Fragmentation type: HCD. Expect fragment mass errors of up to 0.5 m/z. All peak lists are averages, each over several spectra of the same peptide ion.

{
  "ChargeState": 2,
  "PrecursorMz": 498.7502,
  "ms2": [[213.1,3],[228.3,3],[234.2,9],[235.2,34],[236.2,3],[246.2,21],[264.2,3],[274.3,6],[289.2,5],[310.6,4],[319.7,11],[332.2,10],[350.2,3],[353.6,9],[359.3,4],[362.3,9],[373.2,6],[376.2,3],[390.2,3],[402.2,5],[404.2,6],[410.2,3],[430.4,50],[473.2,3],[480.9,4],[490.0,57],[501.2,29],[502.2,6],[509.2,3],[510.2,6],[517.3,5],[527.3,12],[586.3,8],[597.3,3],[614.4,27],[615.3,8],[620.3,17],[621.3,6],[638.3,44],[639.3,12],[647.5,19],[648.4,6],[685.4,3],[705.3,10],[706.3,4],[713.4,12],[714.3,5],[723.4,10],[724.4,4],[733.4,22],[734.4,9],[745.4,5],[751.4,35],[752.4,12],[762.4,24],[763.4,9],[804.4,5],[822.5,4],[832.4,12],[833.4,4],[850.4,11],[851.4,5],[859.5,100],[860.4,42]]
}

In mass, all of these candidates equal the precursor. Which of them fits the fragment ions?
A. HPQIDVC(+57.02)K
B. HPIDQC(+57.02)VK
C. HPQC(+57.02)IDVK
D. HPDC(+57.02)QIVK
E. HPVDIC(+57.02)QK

Pick D, HPDC(+57.02)QIVK.

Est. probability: 99%
Fragment matches: {"y2-H2O": 228.3, "b2": 235.2, "y2": 246.2, "b5^2": 319.7, "b3-H2O": 332.2, "b3": 350.2, "y3": 359.3, "y7^2": 430.4, "p-H2O^2": 490.0, "b4": 510.2, "b5-H2O": 620.3, "b5": 638.3, "b5 13C": 639.3, "y5": 647.5, "y5 13C": 648.4, "a6": 723.4, "b6-H2O": 733.4, "y6-NH3": 745.4, "b6": 751.4, "b6 13C": 752.4, "y6": 762.4, "y6 13C": 763.4, "a7": 822.5, "b7-H2O": 832.4, "b7": 850.4, "b7 13C": 851.4, "y7": 859.5, "y7 13C": 860.4}